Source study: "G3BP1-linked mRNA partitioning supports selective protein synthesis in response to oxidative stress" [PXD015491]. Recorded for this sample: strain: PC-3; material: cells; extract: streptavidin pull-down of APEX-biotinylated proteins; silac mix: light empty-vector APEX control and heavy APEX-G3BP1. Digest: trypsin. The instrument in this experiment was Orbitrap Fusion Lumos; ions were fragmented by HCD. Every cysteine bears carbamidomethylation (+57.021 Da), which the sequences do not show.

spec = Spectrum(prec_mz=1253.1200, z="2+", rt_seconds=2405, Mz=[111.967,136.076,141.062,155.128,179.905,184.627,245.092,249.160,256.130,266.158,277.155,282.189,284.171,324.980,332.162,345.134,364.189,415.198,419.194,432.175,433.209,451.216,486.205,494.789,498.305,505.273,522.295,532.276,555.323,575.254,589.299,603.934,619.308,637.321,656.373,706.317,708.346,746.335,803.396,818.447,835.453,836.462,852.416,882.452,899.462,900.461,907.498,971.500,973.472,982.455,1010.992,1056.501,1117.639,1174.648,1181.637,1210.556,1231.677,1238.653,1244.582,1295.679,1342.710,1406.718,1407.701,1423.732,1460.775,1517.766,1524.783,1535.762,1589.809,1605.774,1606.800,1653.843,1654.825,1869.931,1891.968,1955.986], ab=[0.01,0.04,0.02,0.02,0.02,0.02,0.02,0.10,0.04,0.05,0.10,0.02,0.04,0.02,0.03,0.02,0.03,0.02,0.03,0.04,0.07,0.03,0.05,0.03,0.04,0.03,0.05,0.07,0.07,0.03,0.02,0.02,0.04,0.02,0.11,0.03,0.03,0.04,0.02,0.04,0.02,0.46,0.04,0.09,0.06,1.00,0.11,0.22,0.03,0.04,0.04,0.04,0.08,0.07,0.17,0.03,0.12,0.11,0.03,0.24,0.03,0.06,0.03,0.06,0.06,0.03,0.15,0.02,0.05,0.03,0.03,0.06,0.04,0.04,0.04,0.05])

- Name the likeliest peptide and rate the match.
  YLSSVSSQETQGGPLAPM(+15.99)TGTIEK(+8.01), very strong, 98%

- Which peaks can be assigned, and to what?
  136.08 [imm(Y)] | 155.13 [y1] | 249.16 [a2] | 266.16 [y2-H2O] | 277.16 [b2] | 284.17 [y2] | 364.19 [b3] | 432.18 [internal-SSQE] | 433.21 [b4-H2O] | 451.22 [b4] | 498.31 [y4] | 532.28 [b5-H2O] | 555.32 [y5] | 619.31 [b6-H2O] | 637.32 [b6] | 656.37 [y6] | 803.40 [y7] | 836.46 [y8-CH4SO] | 852.42 [b8] | 882.45 [y8-H2O] | 900.46 [y8] | 907.50 [y9-CH4SO] | 971.50 [y9] | 1117.64 [y11-CH4SO] | 1181.64 [y11] | 1210.56 [b11] | 1231.68 [y13-CH4SO] | 1238.65 [y12] | 1295.68 [y13] | 1406.72 [y14-NH3] | 1423.73 [y14] | 1524.78 [y15] | 1605.77 [b16] | 1653.84 [y16]

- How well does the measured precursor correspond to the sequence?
  Since the calculated m/z is 1253.1171, the error works out to +2.3 ppm.

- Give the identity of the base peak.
  Ion y8 is the peak at m/z 900.461: the last 8 residues (PMTGTIEK), charge 1+.